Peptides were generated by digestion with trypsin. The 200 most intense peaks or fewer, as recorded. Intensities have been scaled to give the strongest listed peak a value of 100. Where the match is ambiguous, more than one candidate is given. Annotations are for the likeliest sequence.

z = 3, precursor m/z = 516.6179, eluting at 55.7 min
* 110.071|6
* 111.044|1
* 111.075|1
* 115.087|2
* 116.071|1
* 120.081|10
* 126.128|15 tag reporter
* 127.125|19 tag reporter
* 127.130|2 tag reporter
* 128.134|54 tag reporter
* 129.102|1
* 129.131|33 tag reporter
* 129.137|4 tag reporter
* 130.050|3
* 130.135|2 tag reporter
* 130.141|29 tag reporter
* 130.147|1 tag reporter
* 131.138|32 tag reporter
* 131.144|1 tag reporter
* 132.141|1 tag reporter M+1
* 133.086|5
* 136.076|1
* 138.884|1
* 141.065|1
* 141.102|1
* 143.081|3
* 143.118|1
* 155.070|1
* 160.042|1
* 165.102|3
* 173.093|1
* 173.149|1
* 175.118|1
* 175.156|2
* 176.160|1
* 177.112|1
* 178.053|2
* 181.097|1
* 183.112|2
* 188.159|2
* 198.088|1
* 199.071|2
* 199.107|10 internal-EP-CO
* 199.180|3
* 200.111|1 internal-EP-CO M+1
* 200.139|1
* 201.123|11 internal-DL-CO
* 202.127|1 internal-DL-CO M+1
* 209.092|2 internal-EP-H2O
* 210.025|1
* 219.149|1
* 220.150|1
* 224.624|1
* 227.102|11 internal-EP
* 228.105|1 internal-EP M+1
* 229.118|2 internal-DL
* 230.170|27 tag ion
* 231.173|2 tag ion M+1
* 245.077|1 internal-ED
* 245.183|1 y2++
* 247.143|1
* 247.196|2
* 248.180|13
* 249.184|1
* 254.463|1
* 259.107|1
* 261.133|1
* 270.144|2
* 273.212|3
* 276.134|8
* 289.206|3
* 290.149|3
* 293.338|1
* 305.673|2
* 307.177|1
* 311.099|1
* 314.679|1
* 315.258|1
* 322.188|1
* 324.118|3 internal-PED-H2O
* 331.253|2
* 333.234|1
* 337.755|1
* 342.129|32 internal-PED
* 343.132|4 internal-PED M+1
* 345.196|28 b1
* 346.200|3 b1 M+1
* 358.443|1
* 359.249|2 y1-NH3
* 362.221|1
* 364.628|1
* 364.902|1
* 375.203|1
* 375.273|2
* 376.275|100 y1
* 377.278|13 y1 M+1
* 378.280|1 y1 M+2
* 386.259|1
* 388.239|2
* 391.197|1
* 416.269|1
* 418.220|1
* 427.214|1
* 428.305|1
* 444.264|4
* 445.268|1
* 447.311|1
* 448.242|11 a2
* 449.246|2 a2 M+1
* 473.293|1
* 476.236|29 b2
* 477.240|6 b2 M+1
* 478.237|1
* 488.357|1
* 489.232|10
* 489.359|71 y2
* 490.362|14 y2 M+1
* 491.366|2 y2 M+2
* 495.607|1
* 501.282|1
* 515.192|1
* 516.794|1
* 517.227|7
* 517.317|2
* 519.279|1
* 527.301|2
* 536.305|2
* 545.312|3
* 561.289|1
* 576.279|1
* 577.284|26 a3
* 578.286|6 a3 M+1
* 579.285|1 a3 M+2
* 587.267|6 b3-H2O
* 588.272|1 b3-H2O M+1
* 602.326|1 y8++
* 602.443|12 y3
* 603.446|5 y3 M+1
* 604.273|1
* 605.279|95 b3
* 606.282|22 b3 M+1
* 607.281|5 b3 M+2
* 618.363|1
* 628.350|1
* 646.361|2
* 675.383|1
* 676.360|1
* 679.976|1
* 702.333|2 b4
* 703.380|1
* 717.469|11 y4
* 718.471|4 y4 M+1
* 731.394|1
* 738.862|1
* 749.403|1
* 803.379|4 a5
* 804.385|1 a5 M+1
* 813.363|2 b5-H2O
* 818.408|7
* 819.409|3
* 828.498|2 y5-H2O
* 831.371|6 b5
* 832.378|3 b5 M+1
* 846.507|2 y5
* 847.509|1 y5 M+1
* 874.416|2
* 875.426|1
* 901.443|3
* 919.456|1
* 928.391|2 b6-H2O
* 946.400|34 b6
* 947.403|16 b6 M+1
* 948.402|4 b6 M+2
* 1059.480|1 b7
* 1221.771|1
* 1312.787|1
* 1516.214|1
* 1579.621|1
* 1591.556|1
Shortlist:
- [+229.1629]-DMEPEDLLK[+229.1629] [0.99]
PTMs: a TMT 6/10/11-plex tag on the N-terminus and a TMT 6/10/11-plex tag on K9; Elemental formula: C62[13C]8H116N12[15N]2O22S; Calculated mass: 1546.8318 Da; Error: +0.0 ppm; Bond coverage: 8 of 8; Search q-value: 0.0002; Measured neutral mass: 1546.832 Da; Residues whose order the peaks leave open: none